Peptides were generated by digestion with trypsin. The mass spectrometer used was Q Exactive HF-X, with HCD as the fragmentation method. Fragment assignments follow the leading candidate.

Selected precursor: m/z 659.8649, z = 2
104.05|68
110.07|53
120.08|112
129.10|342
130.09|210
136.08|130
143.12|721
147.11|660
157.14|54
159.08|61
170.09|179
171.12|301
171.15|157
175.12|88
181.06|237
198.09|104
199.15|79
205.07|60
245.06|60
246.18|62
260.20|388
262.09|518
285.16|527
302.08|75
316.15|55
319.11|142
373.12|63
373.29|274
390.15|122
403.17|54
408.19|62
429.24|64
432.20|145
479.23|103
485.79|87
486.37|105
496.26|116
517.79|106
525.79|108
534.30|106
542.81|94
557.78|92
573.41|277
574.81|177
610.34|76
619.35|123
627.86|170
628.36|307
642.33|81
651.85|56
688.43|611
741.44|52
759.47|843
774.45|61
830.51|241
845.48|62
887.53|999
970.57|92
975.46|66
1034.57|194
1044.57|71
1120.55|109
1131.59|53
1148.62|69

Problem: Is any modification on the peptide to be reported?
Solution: Yes, it carries oxidation on M4 and deamidation on N8.

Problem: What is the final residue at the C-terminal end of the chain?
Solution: Lysine, K.

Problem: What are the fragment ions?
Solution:
- 104.05: Imm-M
- 129.10: y1-H2O
- 130.09: y1-NH3
- 143.12: a2
- 147.11: y1
- 171.12: b2
- 205.07: int M(ox)G
- 260.20: y2
- 262.09: int NM(ox)
- 285.16: b3
- 316.15: int N(deam)SI
- 319.11: int NM(ox)G
- 373.29: y3
- 390.15: int NM(ox)GA
- 429.24: int N(deam)SIL
- 432.20: b4
- 485.79: y10-CH4SO 2+
- 486.37: y4
- 496.26: b6-CH4SO
- 517.79: y10 2+
- 542.81: y11-CH4SO 2+
- 573.41: y5
- 574.81: y11 2+
- 627.86: precursor-CH4SO 2+
- 688.43: y6
- 759.47: y7
- 830.51: y8
- 887.53: y9
- 970.57: y10-CH4SO
- 1034.57: y10
- 1131.59: y11-NH3
- 1148.62: y11

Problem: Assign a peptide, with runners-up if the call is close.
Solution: GINM(ox)GAAN(deam)SILIK (0.99)

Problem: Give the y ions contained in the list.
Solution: y1, y2, y3, y4, y5, y6, y7, y8, y9, y10 and y11.